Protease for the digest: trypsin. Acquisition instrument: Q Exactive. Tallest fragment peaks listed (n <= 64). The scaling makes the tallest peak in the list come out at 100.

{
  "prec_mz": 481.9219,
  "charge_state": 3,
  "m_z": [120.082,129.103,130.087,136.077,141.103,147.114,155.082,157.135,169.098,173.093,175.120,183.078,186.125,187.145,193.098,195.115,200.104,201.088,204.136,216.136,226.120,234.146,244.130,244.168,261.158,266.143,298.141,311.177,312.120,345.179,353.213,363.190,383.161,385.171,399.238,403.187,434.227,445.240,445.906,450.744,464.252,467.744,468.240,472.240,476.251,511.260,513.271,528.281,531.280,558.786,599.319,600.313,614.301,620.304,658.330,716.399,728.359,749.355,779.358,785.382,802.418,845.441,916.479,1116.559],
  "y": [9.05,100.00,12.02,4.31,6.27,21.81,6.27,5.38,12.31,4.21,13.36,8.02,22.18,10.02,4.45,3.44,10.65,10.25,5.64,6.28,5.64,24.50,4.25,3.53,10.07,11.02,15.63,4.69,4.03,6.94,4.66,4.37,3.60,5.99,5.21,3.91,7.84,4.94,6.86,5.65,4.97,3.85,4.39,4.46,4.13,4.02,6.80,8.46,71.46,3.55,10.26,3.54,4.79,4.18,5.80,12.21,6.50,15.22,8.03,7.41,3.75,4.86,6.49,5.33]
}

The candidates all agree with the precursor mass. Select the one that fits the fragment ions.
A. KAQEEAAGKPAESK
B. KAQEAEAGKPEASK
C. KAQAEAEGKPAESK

It's C: KAQAEAEGKPAESK.

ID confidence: confident
Peak annotations: y1-H2O 129.103; y1-NH3 130.087; PA-CO internal 141.103; y1 147.114; PA internal 169.098; y3-H2O^2+ 173.093; AE-H2O internal 183.078; GK internal 186.125; AQ internal 200.104; AE internal 201.088; y2-H2O 216.136; y2 234.146; y5^2+ 266.143; PAE internal 298.141; b3-NH3 311.177; y3-H2O 345.179; y3 363.190; PAES internal 385.171; b4 399.238; y4 434.227; precursor-NH3^3+ 476.251; y5-H2O 513.271; b5 528.281; y5 531.280; y11^2+ 558.786; b6 599.319; y12-NH3^2+ 614.301; y13^2+ 658.330; y7 716.399; b7 728.359; b8 785.382; y8 845.441; y9 916.479; y11 1116.559